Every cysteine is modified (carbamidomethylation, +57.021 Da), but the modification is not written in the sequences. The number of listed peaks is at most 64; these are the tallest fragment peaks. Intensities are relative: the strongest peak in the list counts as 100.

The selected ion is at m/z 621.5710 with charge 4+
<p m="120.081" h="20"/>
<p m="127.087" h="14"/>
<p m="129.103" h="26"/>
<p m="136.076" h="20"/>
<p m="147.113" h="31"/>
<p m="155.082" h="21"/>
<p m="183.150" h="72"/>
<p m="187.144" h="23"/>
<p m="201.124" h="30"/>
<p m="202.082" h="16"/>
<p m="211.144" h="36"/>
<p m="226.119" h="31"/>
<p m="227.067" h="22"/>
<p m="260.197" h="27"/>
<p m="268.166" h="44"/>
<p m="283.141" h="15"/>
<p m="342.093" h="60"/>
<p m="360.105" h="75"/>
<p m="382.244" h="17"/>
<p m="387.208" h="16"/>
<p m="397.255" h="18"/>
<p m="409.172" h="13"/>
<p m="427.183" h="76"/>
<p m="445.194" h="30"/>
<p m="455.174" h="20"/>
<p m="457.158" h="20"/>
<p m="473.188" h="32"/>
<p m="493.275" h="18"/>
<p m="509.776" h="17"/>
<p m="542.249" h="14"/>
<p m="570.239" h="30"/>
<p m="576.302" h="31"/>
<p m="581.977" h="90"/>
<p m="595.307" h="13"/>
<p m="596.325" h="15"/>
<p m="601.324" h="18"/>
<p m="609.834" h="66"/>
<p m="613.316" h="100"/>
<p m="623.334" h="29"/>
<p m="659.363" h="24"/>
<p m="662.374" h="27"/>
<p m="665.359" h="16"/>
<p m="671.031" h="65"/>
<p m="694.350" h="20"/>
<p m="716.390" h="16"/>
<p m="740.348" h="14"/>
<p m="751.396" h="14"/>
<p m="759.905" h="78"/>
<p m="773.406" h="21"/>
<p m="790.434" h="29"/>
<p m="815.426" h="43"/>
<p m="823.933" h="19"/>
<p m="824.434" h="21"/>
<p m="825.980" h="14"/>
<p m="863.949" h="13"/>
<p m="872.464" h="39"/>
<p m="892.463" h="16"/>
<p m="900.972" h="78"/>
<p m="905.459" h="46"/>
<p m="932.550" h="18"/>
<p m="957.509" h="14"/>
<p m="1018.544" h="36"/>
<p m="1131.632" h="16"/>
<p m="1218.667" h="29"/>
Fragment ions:
- y1, 147.113
- y2, 260.197
- y3, 397.255
- y5, 662.374
- y6, 790.434
- y7, 905.459
- y8, 1018.544
- y8²⁺, 509.776
- y9, 1131.632
- y10, 1218.667
- y10²⁺, 609.834
- y11²⁺, 659.363
- y12²⁺, 716.390
- y13²⁺, 759.905
- y14²⁺, 823.933
- y15²⁺, 872.464
- y15³⁺, 581.977
- y16²⁺, 900.972
- y17²⁺, 957.509
- y18³⁺, 671.031
- b3, 360.105
- b4, 473.188
- b5, 570.239
- b7, 740.348
- y1-H2O, 129.103
- y6-NH3, 773.406
- y6-NH3²⁺, 387.208
- y10-NH3²⁺, 601.324
- y13-NH3²⁺, 751.396
- y14-NH3²⁺, 815.426
- y15-NH3²⁺, 863.949
- y16-NH3²⁺, 892.463
- b2-H2O, 227.067
- b3-H2O, 342.093
- b4-H2O, 455.174
- a4, 445.194
- a5, 542.249
- internal-GP-CO, 127.087
- internal-GP, 155.082
- internal-IP-CO, 183.150
- internal-SL, 201.124
- internal-SN, 202.082
- internal-IP, 211.144
- internal-PQ, 226.119
- internal-PLG, 268.166
- internal-GPQ, 283.141
- internal-PLGPQ, 493.275
- y14²⁺ iso1, 824.434
Possible sequences:
#1 EDDIPLGPQSNVSLLDQHQHLK, 0.99
Molecular formula: C107H171N31O37
Calculated mass: 2482.2452 Da
Precursor error: +3.9 ppm
Intensity explained: 78%
Bonds covered: 18 of 21
Protein: Probable ATP-dependent RNA helicase DDX41 (DDX41, Q9UJV9)
Protein's organism: Homo sapiens

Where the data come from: Species sampled: Homo sapiens. Ion dissociation was performed by HCD.